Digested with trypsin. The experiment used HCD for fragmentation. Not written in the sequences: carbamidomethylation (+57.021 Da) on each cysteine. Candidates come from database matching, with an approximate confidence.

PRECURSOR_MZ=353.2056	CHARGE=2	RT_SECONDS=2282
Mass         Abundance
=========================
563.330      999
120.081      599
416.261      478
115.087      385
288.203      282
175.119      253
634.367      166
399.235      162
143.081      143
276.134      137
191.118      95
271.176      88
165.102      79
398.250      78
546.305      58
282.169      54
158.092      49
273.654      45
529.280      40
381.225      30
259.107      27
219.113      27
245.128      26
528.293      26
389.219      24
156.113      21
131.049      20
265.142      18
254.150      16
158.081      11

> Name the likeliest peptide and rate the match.
* AAFQLR, 0.99

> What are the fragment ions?
115.087 is a2; 120.081 is F immonium; 143.081 is b2; 158.092 is y1-NH3; 175.119 is y1; 191.118 is int AF-CO; 219.113 is int AF; 271.176 is y2-NH3; 273.654 is y4-NH3++; 276.134 is int FQ; 282.169 is y4++; 288.203 is y2; 389.219 is int FQL; 398.250 is y3-H2O; 399.235 is y3-NH3; 416.261 is y3; 546.305 is y4-NH3; 563.330 is y4; 634.367 is y5

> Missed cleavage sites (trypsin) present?
No missed sites.